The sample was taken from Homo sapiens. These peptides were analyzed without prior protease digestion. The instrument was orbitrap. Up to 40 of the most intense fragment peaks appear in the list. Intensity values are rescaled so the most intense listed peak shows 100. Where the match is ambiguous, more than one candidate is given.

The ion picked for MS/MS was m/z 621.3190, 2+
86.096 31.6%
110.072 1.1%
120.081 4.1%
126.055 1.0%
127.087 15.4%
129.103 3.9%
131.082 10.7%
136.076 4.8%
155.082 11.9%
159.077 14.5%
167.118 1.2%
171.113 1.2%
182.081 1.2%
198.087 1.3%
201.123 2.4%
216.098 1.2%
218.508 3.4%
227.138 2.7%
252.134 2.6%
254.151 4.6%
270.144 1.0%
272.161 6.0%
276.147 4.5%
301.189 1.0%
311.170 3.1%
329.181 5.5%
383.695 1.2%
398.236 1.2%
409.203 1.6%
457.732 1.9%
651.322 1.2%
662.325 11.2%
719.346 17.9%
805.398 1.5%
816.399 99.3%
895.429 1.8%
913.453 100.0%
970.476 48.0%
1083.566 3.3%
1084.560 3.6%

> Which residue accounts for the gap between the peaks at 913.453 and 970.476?
Difference 57.023, in line with glycine (G) (residue mass 57.021).

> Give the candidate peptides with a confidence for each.
SALGPPGPNREF
Posterior probability: 99%

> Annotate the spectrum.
[(913.453, "y8"), (816.399, "y7"), (970.476, "y9"), (86.096, "Imm-L/I"), (719.346, "y6"), (127.087, "int GP-CO"), (159.077, "b2"), (155.082, "int GP"), (662.325, "y5"), (131.082, "a2"), (272.161, "b3"), (329.181, "b4"), (254.151, "b3-H2O"), (120.081, "Imm-F"), (1083.566, "y10"), (311.170, "b4-H2O"), (252.134, "int GPP"), (171.113, "int LG"), (651.322, "int PGPNRE"), (301.189, "a4")]